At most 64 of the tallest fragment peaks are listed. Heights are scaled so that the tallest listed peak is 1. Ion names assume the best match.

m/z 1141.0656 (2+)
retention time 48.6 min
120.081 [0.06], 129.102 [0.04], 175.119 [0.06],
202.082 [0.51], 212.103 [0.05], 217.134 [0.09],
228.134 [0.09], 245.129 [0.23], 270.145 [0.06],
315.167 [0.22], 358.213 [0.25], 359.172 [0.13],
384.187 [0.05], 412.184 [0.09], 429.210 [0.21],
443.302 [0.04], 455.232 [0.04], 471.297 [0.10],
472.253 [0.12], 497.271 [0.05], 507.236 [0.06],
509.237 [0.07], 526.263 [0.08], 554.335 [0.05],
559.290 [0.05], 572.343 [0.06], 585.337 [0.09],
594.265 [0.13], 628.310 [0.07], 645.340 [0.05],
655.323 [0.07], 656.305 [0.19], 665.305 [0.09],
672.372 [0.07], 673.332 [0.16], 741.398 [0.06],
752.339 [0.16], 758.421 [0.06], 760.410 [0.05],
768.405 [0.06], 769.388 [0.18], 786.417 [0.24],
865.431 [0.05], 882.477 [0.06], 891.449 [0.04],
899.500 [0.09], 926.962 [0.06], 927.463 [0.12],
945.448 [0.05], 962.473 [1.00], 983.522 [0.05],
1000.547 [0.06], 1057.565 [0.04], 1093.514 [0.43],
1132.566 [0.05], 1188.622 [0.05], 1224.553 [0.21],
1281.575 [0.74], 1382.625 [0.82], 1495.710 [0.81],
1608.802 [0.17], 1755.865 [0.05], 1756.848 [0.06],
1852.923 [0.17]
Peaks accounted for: 120.081: imm(F); 175.119: y1; 202.082: b2; 212.103: internal-NP; 217.134: internal-PF-28; 228.134: internal-NI; 245.129: internal-PF; 315.167: b3; 358.213: internal-PFI; 359.172: internal-NPF; 412.184: b4-17; 429.210: b4; 471.297: internal-PFIL; 472.253: internal-INPF; 507.236: y4; 509.237: b5-17; 526.263: b5; 572.343: internal-PFILT; 594.265: y5; 645.340: a6; 655.323: b6-18; 656.305: b6-17; 665.305: y6; 673.332: b6; 752.339: y7; 758.421: a7; 768.405: b7-18; 769.388: b7-17; 786.417: b7; 882.477: b8-17; 899.500: b8; 926.962: y17^2+; 927.463: y17^2+ isotope; 945.448: y9-17; 962.473: y9; 983.522: b9-17; 1000.547: b9; 1057.565: b10; 1093.514: y10; 1224.553: y11; 1281.575: y12; 1382.625: y13; 1495.710: y14; 1608.802: y15; 1755.865: y16; 1852.923: y17
Top candidate: SNINPFILTGMMPLSASSMNR
Conf.: 0.99
Lower-ranked matches: none found
Molecular formula: C97H161N27O30S3; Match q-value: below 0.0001; Organism: Akkermansia muciniphila

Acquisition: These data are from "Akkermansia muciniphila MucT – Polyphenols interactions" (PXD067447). Species of origin: Akkermansia muciniphila ATCC BAA-835. Sample details: strain: MucT (ATCC BAA-835); material: cells; medium: basal medium; treatment: vehicle control; time: 12 h. Protein digestion was performed with trypsin. Fragmentation by HCD; spectra measured on Orbitrap Exploris 480.